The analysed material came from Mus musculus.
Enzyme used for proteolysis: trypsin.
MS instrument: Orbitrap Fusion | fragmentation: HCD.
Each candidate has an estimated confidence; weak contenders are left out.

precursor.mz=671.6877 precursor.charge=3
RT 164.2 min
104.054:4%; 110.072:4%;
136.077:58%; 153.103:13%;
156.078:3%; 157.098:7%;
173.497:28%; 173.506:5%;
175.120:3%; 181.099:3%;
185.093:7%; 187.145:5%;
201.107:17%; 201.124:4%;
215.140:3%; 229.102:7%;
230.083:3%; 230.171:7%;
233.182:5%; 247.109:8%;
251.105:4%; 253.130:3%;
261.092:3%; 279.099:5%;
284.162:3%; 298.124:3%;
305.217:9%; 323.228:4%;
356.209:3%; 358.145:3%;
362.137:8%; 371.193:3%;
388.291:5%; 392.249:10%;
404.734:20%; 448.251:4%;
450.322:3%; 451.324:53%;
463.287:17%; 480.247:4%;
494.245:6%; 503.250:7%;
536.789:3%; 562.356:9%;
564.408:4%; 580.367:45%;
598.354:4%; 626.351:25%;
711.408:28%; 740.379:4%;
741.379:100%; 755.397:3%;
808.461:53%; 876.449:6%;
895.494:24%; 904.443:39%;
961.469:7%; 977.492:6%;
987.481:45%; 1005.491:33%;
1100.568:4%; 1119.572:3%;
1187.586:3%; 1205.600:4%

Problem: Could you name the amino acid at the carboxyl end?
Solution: K, lysine.

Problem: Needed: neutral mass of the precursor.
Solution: First m/z − 1.00728, then × 3: 2012.041 Da.

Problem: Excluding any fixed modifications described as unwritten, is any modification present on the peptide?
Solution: Yes, it has a TMTpro tag on the N-terminus and a TMTpro tag on K12.

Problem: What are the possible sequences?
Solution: [+304.2071]-SAYDYTISPMEK[+304.2071] - 0.99

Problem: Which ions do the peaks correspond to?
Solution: 104.05 (Imm-M), 136.08 (Imm-Y), 157.10 (int(SP-CO)), 185.09 (int(SP)), 187.15 (int(TI-CO)), 201.11 (int(PM-CO)), 201.12 (int(IS)), 215.14 (int(TI)), 229.10 (int(PM)), 251.11 (int(YD-CO)), 261.09 (int(ME)), 279.10 (int(YD)), 305.22 (tag ion), 356.21 (y3^2+), 358.15 (int(PME)), 392.25 (b1), 404.73 (y4^2+), 448.25 (y5^2+), 451.32 (y1), 463.29 (b2), 562.36 (y2-H2O), 580.37 (y2), 598.35 (a3), 626.35 (b3), 711.41 (y3), 741.38 (b4), 808.46 (y4), 876.45 (a5), 895.49 (y5), 904.44 (b5), 977.49 (a6), 987.48 (b6-H2O), 1005.49 (b6), 1100.57 (b7-H2O), 1205.60 (b8)